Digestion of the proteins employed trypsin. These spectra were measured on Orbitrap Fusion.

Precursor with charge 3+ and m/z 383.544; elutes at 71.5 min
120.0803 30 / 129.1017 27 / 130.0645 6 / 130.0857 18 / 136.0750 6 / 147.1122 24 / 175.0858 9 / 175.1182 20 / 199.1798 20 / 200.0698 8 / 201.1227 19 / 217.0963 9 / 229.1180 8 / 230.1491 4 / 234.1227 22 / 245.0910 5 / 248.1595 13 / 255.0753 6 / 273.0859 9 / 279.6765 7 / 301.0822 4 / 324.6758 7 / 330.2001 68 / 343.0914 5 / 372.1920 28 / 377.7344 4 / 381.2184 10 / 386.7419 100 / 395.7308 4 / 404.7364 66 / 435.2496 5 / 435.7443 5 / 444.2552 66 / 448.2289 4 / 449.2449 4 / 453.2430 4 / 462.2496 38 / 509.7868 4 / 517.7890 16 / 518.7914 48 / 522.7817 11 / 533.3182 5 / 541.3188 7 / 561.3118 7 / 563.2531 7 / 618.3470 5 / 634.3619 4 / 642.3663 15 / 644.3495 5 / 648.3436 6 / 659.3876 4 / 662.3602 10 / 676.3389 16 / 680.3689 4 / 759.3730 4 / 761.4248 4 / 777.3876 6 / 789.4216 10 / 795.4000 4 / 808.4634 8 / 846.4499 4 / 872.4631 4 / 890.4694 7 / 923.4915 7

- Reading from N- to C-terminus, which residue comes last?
  R, arginine.

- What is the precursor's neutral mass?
  From (m/z − 1.00728) × 3 we get 1147.610 Da.

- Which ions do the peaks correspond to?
  Imm-F 120.08, y1 175.12, int(DI-CO) 201.12, int(DI) 229.12, a2 234.12, b2-NH3 245.09, y4++ 279.68, y5++ 330.20, y6-H2O++ 377.73, y6++ 386.74, y7-H2O++ 435.25, y7-NH3++ 435.74, y7++ 444.26, y8++ 517.79, y4-NH3 541.32, y5-NH3 642.37, y5 659.39

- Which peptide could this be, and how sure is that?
  - NFDITNIRR	0.99

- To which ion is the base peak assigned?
  You are looking at y6++ at m/z 386.7419, which corresponds to the last 6 residues (ITNIRR), charge 2+.

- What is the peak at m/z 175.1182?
  The peak at m/z 175.1182 is the ion y1, which here means the last residue (R), charge 1+.